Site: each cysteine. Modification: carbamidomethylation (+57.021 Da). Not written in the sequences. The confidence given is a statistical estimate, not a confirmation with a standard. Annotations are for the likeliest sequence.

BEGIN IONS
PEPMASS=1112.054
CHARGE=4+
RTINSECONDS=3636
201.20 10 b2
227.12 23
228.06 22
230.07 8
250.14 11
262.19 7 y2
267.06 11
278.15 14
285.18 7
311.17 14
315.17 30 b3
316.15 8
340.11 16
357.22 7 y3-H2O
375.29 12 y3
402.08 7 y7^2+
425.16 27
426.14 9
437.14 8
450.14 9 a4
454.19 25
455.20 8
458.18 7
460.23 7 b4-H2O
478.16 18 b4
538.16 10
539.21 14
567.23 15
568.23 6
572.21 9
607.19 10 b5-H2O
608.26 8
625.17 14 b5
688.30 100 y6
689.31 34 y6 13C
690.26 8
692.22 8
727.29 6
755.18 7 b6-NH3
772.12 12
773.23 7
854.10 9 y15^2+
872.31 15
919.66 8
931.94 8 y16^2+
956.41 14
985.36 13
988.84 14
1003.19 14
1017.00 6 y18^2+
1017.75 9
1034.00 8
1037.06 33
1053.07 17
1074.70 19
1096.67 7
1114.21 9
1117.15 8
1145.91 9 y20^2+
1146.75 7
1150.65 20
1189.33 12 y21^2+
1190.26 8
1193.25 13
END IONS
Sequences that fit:
1) SINYM[+15.9949]FPELNITANDIESSWAGLRPLIHEEGKDPSEISR (confident, 99%)
Modifications: oxidation on M5
Molecular formula: C195H302N52O65S
Calculated mass: 4444.1645 Da
Explained intensity: 36%
Backbone bonds with an ion: 13 of 38
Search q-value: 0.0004
Protein match: Aerobic glycerol-3-phosphate dehydrogenase (glpD, P18158)
Species: Bacillus subtilis
Observed mass: 4444.187 Da

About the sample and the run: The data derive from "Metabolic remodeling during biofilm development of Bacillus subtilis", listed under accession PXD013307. Organism(s): Bacillus subtilis subsp. subtilis NCIB 3610 = ATCC 6051 = DSM 10. Cell pellets lysed in 6 M guanidine HCl with heating, methanol precipitation, reduction/alkylation (TCEP/CAA) in urea, overnight trypsin digestion, Strata-X desalting; peptides analysed by nanoLC-MS/MS on Orbitrap instruments. Sample details: strain: NCIB 3610; material: pellicle biofilm cells; time: 28 h. Proteolysis: trypsin. Note that fragmentation was by HCD. Low-resolution MS/MS; allow 0.5 m/z on fragment masses.